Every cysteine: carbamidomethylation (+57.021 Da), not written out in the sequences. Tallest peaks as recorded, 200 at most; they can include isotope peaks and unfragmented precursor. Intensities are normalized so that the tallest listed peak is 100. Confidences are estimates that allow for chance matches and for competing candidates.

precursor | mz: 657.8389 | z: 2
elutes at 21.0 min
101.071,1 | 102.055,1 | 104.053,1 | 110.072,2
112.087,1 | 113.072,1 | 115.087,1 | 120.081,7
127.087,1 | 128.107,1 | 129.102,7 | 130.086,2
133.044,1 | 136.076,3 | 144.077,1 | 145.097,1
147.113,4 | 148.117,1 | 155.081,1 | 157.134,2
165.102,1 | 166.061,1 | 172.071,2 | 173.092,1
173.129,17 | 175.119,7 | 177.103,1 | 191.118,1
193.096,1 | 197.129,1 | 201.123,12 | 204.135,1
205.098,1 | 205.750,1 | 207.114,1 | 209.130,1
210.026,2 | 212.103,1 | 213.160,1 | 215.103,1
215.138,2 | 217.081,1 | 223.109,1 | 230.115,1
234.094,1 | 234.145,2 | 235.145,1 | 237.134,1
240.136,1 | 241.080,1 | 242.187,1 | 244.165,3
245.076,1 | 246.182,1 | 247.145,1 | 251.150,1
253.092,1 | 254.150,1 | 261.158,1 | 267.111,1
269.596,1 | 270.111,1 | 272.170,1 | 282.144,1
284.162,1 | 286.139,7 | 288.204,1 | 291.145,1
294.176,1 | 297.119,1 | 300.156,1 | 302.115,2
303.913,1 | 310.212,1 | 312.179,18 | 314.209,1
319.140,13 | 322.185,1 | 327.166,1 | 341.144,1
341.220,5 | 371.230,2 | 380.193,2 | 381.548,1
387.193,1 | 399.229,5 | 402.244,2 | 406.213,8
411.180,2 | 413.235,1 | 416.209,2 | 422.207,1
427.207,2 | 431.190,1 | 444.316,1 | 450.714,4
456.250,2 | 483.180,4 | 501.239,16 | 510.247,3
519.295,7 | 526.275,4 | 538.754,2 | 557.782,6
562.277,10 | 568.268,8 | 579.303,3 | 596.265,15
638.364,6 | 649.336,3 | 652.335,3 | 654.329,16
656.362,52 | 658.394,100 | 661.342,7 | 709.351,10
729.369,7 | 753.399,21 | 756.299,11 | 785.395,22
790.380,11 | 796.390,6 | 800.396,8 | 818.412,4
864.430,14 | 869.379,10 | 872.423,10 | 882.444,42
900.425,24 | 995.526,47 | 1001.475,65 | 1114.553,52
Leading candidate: SILTDEHLCVK
Assignment confidence: 99%
Close rivals: -
Intensity explained: 32%; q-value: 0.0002; Precursor neutral mass: 1313.663 Da
Interpreted peaks: 102.055 [Imm-E]; 110.072 [Imm-H]; 129.102 [y1-H2O]; 130.086 [y1-NH3]; 133.044 [Imm-C(cam)]; 147.113 [y1]; 148.117 [y1 13C]; 173.129 [a2]; 201.123 [b2]; 246.182 [y2]; 314.209 [b3]; 380.193 [internal EHL]; 406.213 [y3]; 411.180 [internal HLC]; 450.714 [y7 2+]; 483.180 [internal TDEH]; 501.239 [y8 2+]; 510.247 [internal HLCV]; 519.295 [y4]; 557.782 [y9 2+]; 649.336 [precursor-NH3 2+]; 785.395 [y6]; 796.390 [b7]; 900.425 [y7]; 1001.475 [y8]; 1114.553 [y9]

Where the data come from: Taxon: Polytomella sp. SAG 198.80. Total cell proteins stacked in 12% SDS-PAGE, in-gel trypsin digestion; nanoLC-MS/MS on Ultimate 3000 RSLCnano with C18 column (80 min gradient) and Q Exactive HF; label-free MS1 quantification. Sample details: strain: SAG 198.80; material: cells; medium: HBP medium with butyrate (1 gC/L); time: exponential growth phase. The digestion used trypsin. Instrument = Q Exactive HF.